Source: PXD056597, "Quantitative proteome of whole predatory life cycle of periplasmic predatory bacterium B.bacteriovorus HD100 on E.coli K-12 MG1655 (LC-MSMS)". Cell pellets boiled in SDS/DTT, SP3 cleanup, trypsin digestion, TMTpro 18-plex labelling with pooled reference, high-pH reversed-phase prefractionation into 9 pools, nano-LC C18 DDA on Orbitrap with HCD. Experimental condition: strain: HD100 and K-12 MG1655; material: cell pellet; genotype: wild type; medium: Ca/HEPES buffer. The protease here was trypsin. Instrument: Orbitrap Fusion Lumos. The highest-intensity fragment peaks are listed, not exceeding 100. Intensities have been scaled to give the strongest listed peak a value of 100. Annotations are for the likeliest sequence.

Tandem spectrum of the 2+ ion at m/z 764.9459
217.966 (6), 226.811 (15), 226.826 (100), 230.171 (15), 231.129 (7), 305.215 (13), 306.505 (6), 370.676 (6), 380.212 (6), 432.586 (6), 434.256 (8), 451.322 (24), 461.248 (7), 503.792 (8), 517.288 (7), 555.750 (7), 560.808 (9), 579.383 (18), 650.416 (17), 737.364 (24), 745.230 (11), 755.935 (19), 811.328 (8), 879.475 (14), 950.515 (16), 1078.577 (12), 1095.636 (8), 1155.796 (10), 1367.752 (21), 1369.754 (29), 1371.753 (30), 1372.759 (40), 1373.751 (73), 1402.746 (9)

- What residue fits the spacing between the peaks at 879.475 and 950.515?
  The observed gap, 71.040, agrees with the residue mass of alanine (A), 71.037.

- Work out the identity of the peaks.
  y(1) +K[+304.2071] 451.322, y(2) +Q 579.383, y(3) +A 650.416, y(8) 1095.636, b(1) +[+304.2071]-E 434.256, b(6) 879.475, b(7) +A 950.515, b(8) +Q 1078.577, p-H2O++ 755.935, tag ion 305.215

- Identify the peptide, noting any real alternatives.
  [+304.2071]-ESSGTLAQK[+304.2071] [98%]

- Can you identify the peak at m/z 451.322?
  m/z 451.322: y(1), the last residue (K), charge 1+.

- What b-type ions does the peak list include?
  b1, b6, b7 and b8.